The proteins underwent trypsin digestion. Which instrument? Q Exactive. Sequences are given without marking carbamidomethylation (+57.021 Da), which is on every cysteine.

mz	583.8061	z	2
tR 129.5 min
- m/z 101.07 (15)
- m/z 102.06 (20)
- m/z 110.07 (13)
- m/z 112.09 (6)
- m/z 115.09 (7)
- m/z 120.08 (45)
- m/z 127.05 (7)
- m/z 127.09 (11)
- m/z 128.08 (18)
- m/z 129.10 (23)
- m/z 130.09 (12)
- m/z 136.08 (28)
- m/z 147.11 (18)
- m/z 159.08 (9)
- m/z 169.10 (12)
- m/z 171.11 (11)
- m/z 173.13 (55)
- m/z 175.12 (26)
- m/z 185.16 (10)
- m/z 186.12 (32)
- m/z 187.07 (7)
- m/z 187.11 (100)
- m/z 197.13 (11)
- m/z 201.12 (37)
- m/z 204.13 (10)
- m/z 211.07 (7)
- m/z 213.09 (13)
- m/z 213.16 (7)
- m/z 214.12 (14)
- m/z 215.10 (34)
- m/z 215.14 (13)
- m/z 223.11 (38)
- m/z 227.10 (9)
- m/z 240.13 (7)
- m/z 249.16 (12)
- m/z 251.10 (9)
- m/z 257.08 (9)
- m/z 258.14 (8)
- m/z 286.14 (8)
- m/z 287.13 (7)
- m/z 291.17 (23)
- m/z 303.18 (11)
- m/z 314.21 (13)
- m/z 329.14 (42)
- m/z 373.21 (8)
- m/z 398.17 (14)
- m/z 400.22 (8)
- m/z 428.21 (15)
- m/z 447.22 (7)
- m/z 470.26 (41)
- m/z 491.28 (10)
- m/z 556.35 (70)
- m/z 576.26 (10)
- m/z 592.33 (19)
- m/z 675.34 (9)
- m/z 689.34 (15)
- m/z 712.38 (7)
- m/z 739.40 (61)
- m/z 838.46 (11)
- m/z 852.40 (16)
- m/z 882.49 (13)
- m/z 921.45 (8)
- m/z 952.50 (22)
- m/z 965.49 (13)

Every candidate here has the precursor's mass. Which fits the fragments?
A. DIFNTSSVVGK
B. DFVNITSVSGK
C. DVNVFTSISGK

Candidate C. Per candidate, the matched b and y ions number 2 for A, 3 for B and 11 for C.

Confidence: secure
Assignments: 120.08 Imm-F | 129.10 y_1-H2O | 130.09 y_1-NH3 | 147.11 y_1 | 186.12 y_2-H2O | 187.11 a_2 | 204.13 y_2 | 215.10 b_2 | 240.13 internal ISG-H2O | 258.14 internal ISG | 291.17 y_3 | 329.14 b_3 | 400.22 a_4 | 428.21 b_4 | 491.28 y_5 | 592.33 y_6 | 739.40 y_7 | 838.46 y_8 | 952.50 y_9